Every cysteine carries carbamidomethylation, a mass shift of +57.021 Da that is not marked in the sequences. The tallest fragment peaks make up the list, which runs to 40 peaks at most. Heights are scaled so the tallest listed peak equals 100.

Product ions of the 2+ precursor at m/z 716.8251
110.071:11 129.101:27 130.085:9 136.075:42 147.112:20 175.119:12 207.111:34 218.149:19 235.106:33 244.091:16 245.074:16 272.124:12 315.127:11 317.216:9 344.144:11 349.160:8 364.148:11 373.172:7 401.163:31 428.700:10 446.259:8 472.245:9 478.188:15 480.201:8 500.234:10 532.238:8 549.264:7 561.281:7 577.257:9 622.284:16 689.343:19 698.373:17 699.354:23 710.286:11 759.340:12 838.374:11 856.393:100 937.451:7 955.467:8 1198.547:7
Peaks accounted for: imm. H (110.071); y1-H2O (129.101); y1-NH3 (130.085); imm. Y (136.075); y1 (147.112); a2 (207.111); b2 (235.106); int EN (244.091); int AEN (315.127); int PHN (349.160); b3 (364.148); y7++ (428.700); b4 (478.188); int PHNM (480.201); a5 (549.264); b5 (577.257); y5 (622.284); int PHNMTE (710.286); y6 (759.340); y7 (856.393); y8-H2O (937.451); y8 (955.467); y10 (1198.547)
Top candidate: YAENVPHNMTEK
ID confidence: confident
Mods: none; Chemical formula: C61H93N17O21S; Precursor mass error: -6.7 ppm; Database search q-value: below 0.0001; Source protein: General transcription factor IIH subunit 1 (GTF2H1, P32780); Position in protein: 207-218; Protein's organism: Homo sapiens; Precursor neutral mass: 1431.636 Da

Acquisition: Taxon: Homo sapiens. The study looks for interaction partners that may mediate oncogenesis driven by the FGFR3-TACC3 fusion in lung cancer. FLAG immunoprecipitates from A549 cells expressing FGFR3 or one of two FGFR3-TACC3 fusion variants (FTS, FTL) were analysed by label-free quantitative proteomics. Conditions of this sample: strain: A549; material: cell lysate immunoprecipitate; extract: anti-FLAG immunoprecipitation. Digestion protease: trypsin. Acquired on Orbitrap Exploris 480 with HCD.